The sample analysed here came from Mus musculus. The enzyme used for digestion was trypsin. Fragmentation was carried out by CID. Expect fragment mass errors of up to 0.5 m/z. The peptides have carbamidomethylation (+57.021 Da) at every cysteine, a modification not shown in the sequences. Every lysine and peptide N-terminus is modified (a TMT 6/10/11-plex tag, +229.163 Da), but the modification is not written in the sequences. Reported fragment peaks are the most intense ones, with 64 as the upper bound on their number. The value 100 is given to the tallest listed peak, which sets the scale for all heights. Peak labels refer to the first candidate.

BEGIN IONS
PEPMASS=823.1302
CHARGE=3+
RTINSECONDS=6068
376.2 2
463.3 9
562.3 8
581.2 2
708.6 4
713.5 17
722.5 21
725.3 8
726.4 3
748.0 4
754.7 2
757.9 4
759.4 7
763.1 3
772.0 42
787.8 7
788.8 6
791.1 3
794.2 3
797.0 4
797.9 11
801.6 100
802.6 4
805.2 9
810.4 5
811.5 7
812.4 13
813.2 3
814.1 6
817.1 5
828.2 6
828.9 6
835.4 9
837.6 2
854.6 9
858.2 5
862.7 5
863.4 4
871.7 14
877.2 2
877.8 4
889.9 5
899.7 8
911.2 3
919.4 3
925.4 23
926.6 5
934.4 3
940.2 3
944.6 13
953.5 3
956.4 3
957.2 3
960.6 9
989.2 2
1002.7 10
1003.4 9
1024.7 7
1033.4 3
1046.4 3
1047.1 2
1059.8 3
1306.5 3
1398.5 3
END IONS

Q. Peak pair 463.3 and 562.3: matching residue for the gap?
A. Observed difference: 99.0. Matching residue: valine (V). Residue mass: 99.1.

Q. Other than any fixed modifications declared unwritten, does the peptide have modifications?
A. No, nothing to report.

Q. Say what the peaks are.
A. 376.2 y1 | 463.3 y2 | 562.3 y3 | 581.2 y8++ | 713.5 b10-H2O++ | 722.5 b10++ | 725.3 y4 | 726.4 y4 13C | 772.0 b11++ | 812.4 y5 | 813.2 y5 13C | 871.7 b13++ | 919.4 b6 | 925.4 y6 | 926.6 y6 13C | 944.6 b14-H2O++ | 953.5 b14++ | 1002.7 b15++ | 1024.7 y7 | 1046.4 b16++ | 1306.5 b9

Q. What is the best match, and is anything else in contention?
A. VSVYLQNWSHVLSYVSK
Confidence: firm, 99%

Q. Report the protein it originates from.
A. COP9 signalosome complex subunit 1 (Gps1, Q99LD4), residues 188 to 204.

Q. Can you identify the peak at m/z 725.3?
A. That peak, m/z 725.3, is y4: the last 4 residues (YVSK), charge 1+.